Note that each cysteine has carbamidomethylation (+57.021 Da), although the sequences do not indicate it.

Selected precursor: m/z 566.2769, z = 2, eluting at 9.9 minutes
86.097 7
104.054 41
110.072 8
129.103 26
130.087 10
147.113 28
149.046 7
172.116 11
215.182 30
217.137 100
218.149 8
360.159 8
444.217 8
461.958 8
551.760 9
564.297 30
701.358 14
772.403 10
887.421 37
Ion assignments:
a2 217.137
immonium M 104.054
y9 887.421
y6 564.297
y1 147.113
y1-H2O 129.103
y7 701.358
y8 772.403
y1-NH3 130.087
y2 218.149
y9²⁺ 444.217
immonium H 110.072
b3 360.159
immonium L/I 86.097
Likeliest peptide: MIDAHTGSTAK, high, 99%
Mods: none
Matched intensity: 84%
Order not shown by the fragments: M1-I2, T6-T9

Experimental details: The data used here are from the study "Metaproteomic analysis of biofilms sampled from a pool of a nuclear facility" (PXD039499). Biofilms were scraped from the walls of a nuclear facility storage pool at four locations. Each sample was analysed once by metaproteomics to identify taxa and compare the functions of the two main genera. Conditions of this sample: organism: biofilm bacterial community (Sphingomonas, Caulobacter, Acidovorax); material: biofilm scraped from pool wall; setting: storage pool for radioactive materials in a nuclear facility. Proteins were digested with trypsin. The mass spectrometer was Q Exactive HF.